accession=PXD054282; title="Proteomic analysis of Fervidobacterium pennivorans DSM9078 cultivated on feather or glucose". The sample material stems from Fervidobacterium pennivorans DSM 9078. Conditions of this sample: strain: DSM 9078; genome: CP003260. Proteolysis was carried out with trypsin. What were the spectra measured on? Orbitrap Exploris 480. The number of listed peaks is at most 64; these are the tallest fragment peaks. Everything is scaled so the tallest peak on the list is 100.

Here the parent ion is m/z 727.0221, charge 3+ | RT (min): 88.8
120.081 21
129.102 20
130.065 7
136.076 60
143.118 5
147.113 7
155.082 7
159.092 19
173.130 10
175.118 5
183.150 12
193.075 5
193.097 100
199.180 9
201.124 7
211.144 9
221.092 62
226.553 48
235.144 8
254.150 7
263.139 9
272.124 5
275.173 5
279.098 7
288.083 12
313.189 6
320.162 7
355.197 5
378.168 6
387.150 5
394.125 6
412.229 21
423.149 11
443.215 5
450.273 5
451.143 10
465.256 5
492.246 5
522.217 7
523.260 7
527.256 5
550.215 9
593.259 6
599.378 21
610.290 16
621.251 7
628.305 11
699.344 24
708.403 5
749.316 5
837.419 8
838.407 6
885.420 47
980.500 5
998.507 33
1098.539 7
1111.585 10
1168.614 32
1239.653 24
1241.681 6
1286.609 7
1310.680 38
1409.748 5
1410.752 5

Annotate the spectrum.
129.102 y(1)-H2O | 136.076 imm. Y | 147.113 y(1) | 159.092 imm. W | 193.097 a(2) | 201.124 y(2)-NH3 | 221.092 b(2) | 235.144 internal YV-CO | 263.139 internal YV | 272.124 internal VGD | 275.173 y(3) | 279.098 internal DY | 288.083 internal GDD | 313.189 internal AAGI | 320.162 b(3) | 378.168 internal DYV | 387.150 internal VGDD | 394.125 internal DDY | 412.229 y(4) | 443.215 y(8)++ | 451.143 internal GDDY | 527.256 y(5) | 610.290 y(6)-H2O | 628.305 y(6) | 699.344 y(7) | 885.420 y(8) | 980.500 y(9)-H2O | 998.507 y(9) | 1111.585 y(10) | 1168.614 y(11) | 1239.653 y(12) | 1310.680 y(13) | 1409.748 y(14) | 1410.752 y(14) iso1

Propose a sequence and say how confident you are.
GYVGDDYVAAGIIWATDHGAK
Assignment confidence: 0.99

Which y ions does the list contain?
y1, y3, y4, y5, y6, y7, y8, y9, y10, y11, y12, y13 and y14.

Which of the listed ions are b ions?
b2 and b3.

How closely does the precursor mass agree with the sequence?
The theoretical value, m/z 727.0200, yields a relative error of +2.9 ppm.

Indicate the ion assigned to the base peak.
That's a(2) at m/z 193.097, in other words the first 2 residues (GY), charge 1+, minus CO.